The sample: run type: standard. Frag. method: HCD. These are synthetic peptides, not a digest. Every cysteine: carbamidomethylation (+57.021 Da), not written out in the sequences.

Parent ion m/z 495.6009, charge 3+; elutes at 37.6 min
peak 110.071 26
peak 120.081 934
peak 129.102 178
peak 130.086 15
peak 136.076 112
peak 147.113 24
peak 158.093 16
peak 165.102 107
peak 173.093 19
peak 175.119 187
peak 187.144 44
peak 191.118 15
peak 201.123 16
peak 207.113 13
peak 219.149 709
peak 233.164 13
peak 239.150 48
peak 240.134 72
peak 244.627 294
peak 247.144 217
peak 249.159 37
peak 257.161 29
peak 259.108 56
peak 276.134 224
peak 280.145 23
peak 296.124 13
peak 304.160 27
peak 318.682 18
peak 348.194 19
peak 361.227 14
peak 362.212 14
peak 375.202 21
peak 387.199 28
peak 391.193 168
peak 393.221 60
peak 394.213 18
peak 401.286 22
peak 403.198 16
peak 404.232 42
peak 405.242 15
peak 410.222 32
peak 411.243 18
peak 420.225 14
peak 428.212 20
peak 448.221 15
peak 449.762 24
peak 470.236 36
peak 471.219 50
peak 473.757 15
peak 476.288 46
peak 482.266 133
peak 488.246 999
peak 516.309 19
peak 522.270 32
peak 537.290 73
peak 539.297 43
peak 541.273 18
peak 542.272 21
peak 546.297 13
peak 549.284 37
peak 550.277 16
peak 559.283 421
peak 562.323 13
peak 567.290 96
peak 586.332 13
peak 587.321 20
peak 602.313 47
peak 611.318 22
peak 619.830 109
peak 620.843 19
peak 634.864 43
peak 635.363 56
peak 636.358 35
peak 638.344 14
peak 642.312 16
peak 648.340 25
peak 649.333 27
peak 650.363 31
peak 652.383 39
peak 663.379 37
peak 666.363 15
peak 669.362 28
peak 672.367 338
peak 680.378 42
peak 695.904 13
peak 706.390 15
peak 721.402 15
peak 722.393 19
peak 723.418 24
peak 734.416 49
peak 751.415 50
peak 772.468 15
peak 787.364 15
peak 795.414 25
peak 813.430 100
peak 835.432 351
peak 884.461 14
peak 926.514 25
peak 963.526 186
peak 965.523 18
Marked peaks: 175.12 (y1 +R); 304.16 (y2 +E); 391.19 (y3 +S); 488.25 (y4 +P); 244.63 (y4++); 559.28 (y5 +A); 280.15 (y5++); 672.37 (y6 +L); 835.43 (y7 +Y); 963.53 (y8 +K); 482.27 (y8++); 546.30 (y9++ +Q); 619.83 (y10++ +F); 669.36 (y11++ +V); 247.14 (b2 +FV); 394.21 (b3 +F); 522.27 (b4 +Q); 650.36 (b5 +K); 813.43 (b6 +Y); 926.51 (b7 +L); 158.09 (y1-NH3); 470.24 (y4-H2O); 471.22 (y4-NH3); 541.27 (y5-H2O); 473.76 (y8-NH3++); 537.29 (y9-H2O++); 611.32 (y10-NH3++); 795.41 (b6-H2O); 539.30 (b9-NH3++); 219.15 (a2); 257.16 (QK internal); 276.13 (FQ internal); 348.19 (YLA internal); 375.20 (VFQ internal); 404.23 (FQK internal); 420.23 (QKY internal); 476.29 (KYLA internal); 567.29 (FQKY internal); 120.08 (F immonium); 136.08 (Y immonium)
Assignment: FVFQKYLAPSER
Estimated probability: 99%
Could also be: nothing close
PTMs: none; Monoisotopic mass: 1483.7823 Da; Explained intensity: 78%; Bond coverage: 11 of 11; Measured neutral mass: 1483.781 Da; Order not fixed by the main ion series: none
Likely interfering peptide: TIQRHLAFDILR, 3+, precursor 494.96. Ions: 401.29 (y3); 636.36 (b5); 663.38 (y5); 734.42 (y6)